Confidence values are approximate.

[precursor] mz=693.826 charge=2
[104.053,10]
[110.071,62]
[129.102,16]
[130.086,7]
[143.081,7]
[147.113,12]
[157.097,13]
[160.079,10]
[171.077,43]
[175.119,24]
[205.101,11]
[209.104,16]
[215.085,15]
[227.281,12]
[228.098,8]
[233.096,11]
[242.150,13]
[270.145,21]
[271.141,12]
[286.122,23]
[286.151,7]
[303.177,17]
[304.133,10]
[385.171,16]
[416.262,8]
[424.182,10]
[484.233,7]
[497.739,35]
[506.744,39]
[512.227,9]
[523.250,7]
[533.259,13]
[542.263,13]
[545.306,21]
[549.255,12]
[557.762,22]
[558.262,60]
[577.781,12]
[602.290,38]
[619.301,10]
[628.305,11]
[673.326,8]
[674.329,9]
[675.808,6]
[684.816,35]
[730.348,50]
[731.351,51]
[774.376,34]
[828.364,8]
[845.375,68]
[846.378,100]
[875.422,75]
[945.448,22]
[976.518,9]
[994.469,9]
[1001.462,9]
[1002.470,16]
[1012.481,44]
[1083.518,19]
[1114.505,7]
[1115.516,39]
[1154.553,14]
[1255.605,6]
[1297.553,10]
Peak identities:
175.119  y1
303.177  y2
416.262  y3
545.306  y4
774.376  y6
875.422  y7
1012.481  y8
506.744  y8++
1083.518  y9
542.263  y9++
1154.553  y10
577.781  y10++
1255.605  y11
628.305  y11++
233.096  b2
304.133  b3
512.227  b5
286.151  y2-NH3
994.469  y8-H2O
497.739  y8-H2O++
533.259  y9-H2O++
619.301  y11-H2O++
215.085  b2-H2O
286.122  b3-H2O
205.101  a2
484.233  a5
684.816  precursor-H2O++
143.081  internal-AA
209.104  internal-AH
242.150  internal-LQ
104.053  immonium M
110.071  immonium H
Possible identities:
1. MTAAHTNDELQR, firm, 99%
Molecular formula: C55H91N19O21S | Theoretical neutral mass: 1385.6358 Da | Matched intensity: 47% | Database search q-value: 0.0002 | Order not fixed by the main ion series: N7-D8

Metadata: The proteins underwent trypsin digestion. Tandem mass spectra were obtained by HCD.